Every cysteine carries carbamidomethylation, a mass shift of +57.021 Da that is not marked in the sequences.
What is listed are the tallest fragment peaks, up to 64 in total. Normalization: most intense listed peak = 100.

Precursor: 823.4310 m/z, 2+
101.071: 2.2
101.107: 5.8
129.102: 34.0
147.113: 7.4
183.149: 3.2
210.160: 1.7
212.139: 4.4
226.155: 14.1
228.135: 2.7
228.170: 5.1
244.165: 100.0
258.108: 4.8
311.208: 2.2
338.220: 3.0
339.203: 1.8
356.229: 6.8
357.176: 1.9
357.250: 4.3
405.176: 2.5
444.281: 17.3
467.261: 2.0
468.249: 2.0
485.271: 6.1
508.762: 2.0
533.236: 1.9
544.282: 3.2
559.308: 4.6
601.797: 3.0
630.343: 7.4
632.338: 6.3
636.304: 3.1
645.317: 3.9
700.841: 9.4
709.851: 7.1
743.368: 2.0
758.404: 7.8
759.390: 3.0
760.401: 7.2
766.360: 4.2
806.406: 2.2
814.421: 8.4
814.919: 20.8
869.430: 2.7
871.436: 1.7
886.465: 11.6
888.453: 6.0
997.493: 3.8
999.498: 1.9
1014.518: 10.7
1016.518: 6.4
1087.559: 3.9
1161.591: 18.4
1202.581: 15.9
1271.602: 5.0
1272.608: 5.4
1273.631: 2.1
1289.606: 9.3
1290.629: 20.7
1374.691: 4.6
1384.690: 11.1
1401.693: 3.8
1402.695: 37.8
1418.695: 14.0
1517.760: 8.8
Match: KVQEFQQQADSLPK [almost certain]
PTMs: none
Matched intensity: 95%
Measured neutral mass: 1644.847 Da
Fragment annotation: 101.071 is Q immonium | 101.107 is a1 | 129.102 is y1-H2O | 147.113 is y1 | 210.160 is b2-H2O | 226.155 is y2-H2O | 228.135 is int(VQ) | 228.170 is b2 | 244.165 is y2 | 258.108 is int(QE) | 338.220 is b3-H2O | 339.203 is b3-NH3 | 356.229 is b3 | 357.176 is int(VQE) | 357.250 is y3 | 405.176 is int(QEF) | 444.281 is y4 | 467.261 is b4-H2O | 468.249 is b4-NH3 | 485.271 is b4 | 508.762 is b8++ | 533.236 is int(QEFQ) | 544.282 is b9++ | 559.308 is y5 | 601.797 is b10++ | 630.343 is y6 | 632.338 is b5 | 636.304 is b11-H2O++ | 645.317 is b11++ | 700.841 is y12-H2O++ | 709.851 is y12++ | 743.368 is b6-NH3 | 758.404 is y7 | 759.390 is y13++ | 760.401 is b6 | 814.421 is precursor-H2O++ | 814.919 is precursor-NH3++ | 869.430 is y8-NH3 | 871.436 is b7-NH3 | 886.465 is y8 | 888.453 is b7 | 997.493 is y9-NH3 | 999.498 is b8-NH3 | 1014.518 is y9 | 1016.518 is b8 | 1087.559 is b9 | 1161.591 is y10 | 1202.581 is b10 | 1271.602 is b11-H2O | 1272.608 is b11-H2O 13C | 1289.606 is b11 | 1290.629 is y11 | 1384.690 is b12-H2O | 1402.695 is b12 | 1418.695 is y12 | 1517.760 is y13

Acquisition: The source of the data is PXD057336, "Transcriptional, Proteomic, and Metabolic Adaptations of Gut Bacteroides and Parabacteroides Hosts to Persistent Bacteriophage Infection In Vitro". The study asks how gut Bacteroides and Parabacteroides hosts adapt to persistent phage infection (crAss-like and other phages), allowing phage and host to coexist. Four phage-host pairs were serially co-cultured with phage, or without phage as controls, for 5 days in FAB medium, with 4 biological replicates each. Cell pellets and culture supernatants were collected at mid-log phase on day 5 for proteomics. Proteolysis was carried out with trypsin. Acquired on Orbitrap Exploris 480 with HCD.